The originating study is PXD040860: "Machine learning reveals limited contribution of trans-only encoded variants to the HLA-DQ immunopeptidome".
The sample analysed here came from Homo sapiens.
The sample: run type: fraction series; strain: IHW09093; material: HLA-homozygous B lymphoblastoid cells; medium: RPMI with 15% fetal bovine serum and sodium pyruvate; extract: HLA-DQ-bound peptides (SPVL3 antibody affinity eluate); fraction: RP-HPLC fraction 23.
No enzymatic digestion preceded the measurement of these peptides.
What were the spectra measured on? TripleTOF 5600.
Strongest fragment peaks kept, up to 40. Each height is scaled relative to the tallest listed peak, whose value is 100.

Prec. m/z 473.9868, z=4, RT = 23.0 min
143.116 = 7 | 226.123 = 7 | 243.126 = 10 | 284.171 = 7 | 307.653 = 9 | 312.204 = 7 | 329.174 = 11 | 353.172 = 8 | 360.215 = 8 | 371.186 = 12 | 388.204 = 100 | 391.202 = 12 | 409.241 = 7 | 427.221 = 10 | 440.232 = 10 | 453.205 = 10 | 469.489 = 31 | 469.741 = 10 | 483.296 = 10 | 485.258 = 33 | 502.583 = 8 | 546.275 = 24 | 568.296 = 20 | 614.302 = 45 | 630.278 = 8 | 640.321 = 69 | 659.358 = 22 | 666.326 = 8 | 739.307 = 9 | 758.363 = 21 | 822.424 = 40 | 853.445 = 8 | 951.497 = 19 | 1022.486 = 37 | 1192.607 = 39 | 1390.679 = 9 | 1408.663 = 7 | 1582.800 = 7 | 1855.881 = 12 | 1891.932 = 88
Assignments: y2 +KH at 284.171; y4 +FD at 546.275; y5 +L at 659.358; y6 +Y at 822.424; y8 +AE at 1022.486; y9^2+ +L at 568.296; y10 +G at 1192.607; y11^2+ +S at 640.321; y11^3+ at 427.221; y12 +E at 1408.663; y13^3+ +P at 502.583; b4 at 388.204; b5 +P at 485.258; b5^2+ at 243.126; b6 +E at 614.302; b6^2+ at 307.653; b8 +SG at 758.363; y12-H2O at 1390.679; b9-H2O at 853.445; precursor-H2O^4+ at 469.489; precursor-NH3^4+ at 469.741; FDK internal at 391.202
Likeliest peptide: KMGAPESGLAEYLFDKH
P(correct): 0.99
Close rivals: -
PTMs: none; Formula: C85H129N21O26S; Error: +2.2 ppm; Backbone bonds with an ion: 10 of 16; Protein match: Ferritin heavy chain (FTH1, P02794); Protein's organism: Homo sapiens; Precursor neutral mass: 1891.918 Da; Stretches of unproven order: K1-A4, A10-E11, F14-D15, K16-H17